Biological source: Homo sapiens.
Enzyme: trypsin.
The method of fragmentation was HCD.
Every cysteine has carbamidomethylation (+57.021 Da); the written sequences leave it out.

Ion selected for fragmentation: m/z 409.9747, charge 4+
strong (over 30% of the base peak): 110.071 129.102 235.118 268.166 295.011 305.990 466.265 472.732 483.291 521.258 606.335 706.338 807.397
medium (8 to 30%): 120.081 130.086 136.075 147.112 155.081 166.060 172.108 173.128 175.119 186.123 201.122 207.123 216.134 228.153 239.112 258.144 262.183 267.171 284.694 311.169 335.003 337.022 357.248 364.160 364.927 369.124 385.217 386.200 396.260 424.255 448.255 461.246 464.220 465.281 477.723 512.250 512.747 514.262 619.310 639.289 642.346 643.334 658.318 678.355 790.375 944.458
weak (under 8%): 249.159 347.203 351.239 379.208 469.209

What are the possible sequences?
SKPGLLPHEFQQQK - very high

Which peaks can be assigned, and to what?
y8²⁺ = 521.258; y1-H2O = 129.102; y7²⁺ = 472.732; b5-NH3 = 466.265; b5 = 483.291; y6 = 807.397; internal PGL = 268.166; H immonium = 110.071; y8-NH3²⁺ = 512.747; y1 = 147.112; y5 = 678.355; internal KPGL = 396.260; y7-NH3²⁺ = 464.220; b2 = 216.134; y6-NH3 = 790.375; F immonium = 120.081; y1-NH3 = 130.086; y7 = 944.458; y2-NH3 = 258.144; y3-NH3 = 386.200; y4-NH3 = 514.262; b5-H2O = 465.281; y8-H2O²⁺ = 512.250; y3-H2O = 385.217; internal PHE = 364.160; internal PHEFQ = 639.289

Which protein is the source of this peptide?
PHD finger protein 19 (PHF19, Q5T6S3), residues 374 to 387.

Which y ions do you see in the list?
y1, y5, y6, y7 and y8.

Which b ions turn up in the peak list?
b2 and b5.

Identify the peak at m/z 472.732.
The identity of the m/z 472.732 peak is y7²⁺: the last 7 residues (HEFQQQK), charge 2+.